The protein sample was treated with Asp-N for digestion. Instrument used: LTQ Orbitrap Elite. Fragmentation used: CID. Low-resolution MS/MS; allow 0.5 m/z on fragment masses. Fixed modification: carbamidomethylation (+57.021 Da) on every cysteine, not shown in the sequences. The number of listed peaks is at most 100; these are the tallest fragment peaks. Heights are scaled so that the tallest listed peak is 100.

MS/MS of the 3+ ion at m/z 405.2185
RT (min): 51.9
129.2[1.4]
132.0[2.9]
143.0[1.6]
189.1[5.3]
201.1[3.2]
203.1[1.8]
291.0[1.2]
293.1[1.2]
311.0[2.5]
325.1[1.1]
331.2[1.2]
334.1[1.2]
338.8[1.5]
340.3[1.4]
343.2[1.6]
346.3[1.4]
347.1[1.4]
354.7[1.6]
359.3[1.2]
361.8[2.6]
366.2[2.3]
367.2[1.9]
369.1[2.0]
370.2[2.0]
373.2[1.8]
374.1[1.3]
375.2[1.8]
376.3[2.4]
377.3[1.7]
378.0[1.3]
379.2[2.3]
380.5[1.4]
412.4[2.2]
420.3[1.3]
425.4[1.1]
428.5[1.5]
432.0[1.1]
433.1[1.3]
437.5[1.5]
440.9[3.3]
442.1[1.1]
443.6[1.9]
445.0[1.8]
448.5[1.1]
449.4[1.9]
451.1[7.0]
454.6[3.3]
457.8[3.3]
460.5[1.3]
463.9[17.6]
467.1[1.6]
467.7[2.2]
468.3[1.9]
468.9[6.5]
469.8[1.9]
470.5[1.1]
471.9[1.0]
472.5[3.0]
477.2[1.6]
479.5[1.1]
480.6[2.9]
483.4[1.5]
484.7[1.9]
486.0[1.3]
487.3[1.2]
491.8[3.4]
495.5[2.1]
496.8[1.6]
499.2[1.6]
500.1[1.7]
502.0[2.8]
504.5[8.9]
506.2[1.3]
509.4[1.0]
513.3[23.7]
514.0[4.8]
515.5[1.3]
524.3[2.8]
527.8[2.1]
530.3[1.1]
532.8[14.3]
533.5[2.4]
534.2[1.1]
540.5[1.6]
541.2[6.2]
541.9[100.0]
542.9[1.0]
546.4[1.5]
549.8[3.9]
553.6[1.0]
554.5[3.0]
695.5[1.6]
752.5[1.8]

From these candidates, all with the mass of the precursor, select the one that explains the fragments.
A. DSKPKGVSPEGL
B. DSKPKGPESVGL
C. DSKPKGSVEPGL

DSKPKGPESVGL, candidate B. The number of matched b and y ions is 12 for A, 14 for B and 11 for C.

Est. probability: 99%
Peak annotations:
m/z 132.0: y1
m/z 189.1: y2
m/z 463.9: b9++
m/z 504.5: b10-H2O++ or y5
m/z 513.3: b10++
m/z 532.8: b11-H2O++
m/z 541.9: b11++
m/z 549.8: y11++